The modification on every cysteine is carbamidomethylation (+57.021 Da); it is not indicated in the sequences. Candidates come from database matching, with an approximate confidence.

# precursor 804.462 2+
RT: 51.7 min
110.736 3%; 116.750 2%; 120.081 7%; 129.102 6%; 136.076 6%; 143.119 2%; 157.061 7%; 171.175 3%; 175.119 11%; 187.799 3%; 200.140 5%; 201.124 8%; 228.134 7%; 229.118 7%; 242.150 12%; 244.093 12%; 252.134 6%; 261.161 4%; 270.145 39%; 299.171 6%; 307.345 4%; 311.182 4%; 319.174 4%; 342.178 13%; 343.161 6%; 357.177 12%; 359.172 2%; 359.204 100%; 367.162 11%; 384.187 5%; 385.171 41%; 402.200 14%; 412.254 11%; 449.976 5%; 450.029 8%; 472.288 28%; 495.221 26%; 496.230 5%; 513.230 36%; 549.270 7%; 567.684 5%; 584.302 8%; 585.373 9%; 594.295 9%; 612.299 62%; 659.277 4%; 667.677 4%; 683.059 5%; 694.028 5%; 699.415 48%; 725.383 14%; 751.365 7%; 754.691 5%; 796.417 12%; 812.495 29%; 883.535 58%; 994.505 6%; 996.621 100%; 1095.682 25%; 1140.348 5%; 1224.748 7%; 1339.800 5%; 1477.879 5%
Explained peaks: y(1) +R (175.119), y(3) +PS (359.204), y(4) +L (472.288), y(5) +L (585.373), y(6) +N (699.415), y(7) +I (812.495), y(8) +A (883.535), y(9) +I (996.621), y(10) +V (1095.682), b(1) +(+27.99)-Q (157.061), b(2) +L (270.145), b(3) +D (385.171), b(4) +Q (513.230), b(5) +V (612.299), b(6) +I (725.383), b(7) +A (796.417), y(3)-NH3 (342.178), b(2)-H2O (252.134), b(3)-H2O (367.162), b(4)-H2O (495.221), a(2) (242.150), a(3) (357.177), a(5) (584.302), internal QV-CO (200.140), internal LD-CO (201.124), internal QV (228.134), internal LD (229.118), internal DQ (244.093), internal AIN (299.171), internal DQV (343.161), internal QVIA (412.254)
Peptide: (+27.99)-QLDQVIAINLLPSR (fairly high, 90%)
Modified residues: formylation on the N-terminus; Formula: C71H122N20O22; Theoretical neutral mass: 1606.9043 Da; Observed mass: 1606.909 Da

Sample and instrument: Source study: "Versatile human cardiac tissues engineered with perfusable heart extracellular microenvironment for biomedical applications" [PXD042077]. Species: Sus scrofa domesticus. Protease: trypsin. Run on Q Exactive HF, fragmented with HCD.